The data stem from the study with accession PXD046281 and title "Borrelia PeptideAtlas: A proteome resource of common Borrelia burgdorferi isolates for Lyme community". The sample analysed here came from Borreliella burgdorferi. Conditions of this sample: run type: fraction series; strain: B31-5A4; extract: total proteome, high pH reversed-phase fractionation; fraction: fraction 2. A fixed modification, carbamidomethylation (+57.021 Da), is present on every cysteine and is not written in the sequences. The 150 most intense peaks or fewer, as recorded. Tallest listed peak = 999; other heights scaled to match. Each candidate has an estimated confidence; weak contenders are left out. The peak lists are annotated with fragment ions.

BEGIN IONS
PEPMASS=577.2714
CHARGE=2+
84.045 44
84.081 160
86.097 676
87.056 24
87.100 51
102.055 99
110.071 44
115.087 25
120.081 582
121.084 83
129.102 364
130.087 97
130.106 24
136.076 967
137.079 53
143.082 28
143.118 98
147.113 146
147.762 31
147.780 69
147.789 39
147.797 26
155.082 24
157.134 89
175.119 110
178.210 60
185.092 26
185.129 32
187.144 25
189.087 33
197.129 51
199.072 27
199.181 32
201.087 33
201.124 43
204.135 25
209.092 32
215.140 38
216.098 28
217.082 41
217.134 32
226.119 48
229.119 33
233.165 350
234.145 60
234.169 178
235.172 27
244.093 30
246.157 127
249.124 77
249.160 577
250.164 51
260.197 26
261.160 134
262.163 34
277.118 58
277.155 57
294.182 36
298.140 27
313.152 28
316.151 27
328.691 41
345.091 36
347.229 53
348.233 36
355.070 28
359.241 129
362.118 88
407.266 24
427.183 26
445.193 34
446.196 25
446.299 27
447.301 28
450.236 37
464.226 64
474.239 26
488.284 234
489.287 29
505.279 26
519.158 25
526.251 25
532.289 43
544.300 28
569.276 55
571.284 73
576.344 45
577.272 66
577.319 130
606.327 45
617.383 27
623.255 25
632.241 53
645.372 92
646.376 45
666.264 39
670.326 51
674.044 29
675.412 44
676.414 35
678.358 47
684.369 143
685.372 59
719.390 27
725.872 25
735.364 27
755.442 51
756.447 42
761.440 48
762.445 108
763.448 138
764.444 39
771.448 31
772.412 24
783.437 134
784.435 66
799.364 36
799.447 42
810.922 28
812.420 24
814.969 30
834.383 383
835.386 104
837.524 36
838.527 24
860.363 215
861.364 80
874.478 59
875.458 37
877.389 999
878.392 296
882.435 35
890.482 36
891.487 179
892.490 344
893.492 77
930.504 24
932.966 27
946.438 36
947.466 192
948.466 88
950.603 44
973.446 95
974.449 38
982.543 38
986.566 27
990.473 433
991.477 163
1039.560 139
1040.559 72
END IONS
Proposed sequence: not identified
Precursor neutral mass: 1152.528 Da